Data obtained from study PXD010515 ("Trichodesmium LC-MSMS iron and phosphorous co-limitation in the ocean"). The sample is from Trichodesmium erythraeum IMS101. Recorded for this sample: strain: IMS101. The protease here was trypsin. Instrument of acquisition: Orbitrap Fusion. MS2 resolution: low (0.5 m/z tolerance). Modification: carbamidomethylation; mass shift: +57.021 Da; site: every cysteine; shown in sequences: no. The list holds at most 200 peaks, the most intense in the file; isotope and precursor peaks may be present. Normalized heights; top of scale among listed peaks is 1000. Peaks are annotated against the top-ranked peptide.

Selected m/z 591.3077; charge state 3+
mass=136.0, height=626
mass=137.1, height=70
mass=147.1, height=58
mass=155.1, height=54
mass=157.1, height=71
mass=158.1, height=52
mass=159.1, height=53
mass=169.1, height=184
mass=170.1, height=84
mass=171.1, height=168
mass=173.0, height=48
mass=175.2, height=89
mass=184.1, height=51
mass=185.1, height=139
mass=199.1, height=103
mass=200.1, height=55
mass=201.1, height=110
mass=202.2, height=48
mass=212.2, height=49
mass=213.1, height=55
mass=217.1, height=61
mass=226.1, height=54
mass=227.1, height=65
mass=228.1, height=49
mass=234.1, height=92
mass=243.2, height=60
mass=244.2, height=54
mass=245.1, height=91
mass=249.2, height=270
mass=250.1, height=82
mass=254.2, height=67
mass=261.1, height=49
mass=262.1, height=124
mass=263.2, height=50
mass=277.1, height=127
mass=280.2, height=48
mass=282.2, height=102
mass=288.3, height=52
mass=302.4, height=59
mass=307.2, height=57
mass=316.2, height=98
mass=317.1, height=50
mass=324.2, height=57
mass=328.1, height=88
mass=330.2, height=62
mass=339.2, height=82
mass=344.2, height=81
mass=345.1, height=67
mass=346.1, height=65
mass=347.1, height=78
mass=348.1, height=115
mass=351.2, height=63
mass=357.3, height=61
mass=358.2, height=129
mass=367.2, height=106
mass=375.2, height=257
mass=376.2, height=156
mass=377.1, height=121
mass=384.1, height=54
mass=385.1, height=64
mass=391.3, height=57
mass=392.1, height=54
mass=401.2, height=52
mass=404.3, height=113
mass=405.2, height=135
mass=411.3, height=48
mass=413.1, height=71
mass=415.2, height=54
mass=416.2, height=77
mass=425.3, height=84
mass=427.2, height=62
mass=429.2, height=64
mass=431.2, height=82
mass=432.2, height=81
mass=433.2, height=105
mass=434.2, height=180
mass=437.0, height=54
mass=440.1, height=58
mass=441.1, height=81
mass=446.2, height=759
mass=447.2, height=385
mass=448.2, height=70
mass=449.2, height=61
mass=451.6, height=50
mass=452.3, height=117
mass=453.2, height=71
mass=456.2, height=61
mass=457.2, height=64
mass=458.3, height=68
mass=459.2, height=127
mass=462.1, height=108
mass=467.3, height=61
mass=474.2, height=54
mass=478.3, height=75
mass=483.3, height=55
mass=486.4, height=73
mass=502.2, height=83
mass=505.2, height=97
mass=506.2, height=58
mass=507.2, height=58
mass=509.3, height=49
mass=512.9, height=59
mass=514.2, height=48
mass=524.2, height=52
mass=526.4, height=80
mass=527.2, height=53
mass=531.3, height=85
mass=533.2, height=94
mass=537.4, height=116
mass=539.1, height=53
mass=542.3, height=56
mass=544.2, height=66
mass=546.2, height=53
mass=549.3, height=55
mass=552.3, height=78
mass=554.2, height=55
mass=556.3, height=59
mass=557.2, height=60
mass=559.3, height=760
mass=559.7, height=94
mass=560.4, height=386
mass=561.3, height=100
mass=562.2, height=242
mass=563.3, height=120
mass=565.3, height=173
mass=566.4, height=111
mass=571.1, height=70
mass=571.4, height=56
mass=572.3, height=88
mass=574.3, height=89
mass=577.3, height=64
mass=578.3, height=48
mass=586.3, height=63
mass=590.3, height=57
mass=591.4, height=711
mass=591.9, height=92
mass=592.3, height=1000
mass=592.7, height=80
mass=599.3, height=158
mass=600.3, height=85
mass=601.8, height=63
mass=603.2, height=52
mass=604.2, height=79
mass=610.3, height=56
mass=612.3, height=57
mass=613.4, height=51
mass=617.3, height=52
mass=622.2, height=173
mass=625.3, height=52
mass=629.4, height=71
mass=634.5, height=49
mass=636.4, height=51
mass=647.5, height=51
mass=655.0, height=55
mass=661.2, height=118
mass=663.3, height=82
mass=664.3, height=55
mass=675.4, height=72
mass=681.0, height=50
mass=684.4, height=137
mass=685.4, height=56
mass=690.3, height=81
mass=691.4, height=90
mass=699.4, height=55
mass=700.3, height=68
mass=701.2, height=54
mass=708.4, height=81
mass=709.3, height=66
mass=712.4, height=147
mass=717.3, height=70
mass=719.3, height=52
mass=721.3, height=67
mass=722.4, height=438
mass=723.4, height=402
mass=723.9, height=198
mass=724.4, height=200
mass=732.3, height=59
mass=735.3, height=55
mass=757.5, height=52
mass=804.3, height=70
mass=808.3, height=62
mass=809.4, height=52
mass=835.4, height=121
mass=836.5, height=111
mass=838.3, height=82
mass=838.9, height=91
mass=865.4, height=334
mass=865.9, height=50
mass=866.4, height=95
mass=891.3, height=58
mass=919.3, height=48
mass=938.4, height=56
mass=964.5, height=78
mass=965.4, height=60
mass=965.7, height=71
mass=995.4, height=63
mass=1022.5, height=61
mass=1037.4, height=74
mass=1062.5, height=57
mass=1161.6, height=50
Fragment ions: y1 (175.2), y2 (262.1), y3 (375.2), y4 (446.2), y5 (559.3), y6 (722.4), y7 (835.4), y9 (1037.4), b2 (277.1), b4 (507.2), b5 (622.2), b6 (735.3), y3-NH3 (358.2), y4-NH3 (429.2), y5-NH3 (542.3), b6-H2O (717.3), a2 (249.2), imm. Y (136.0)
Interpretation: YLETDLSDLYLALSR [0.99]
Monoisotopic mass: 1770.9040 Da; Precursor error: -1.5 ppm; Intensity explained: 20%; Cleavages seen: 11 of 14; Protein's organism: Trichodesmium erythraeum; Measured neutral mass: 1770.901 Da; Order not shown by the fragments: Y1-L2, E3-T4, S7-D8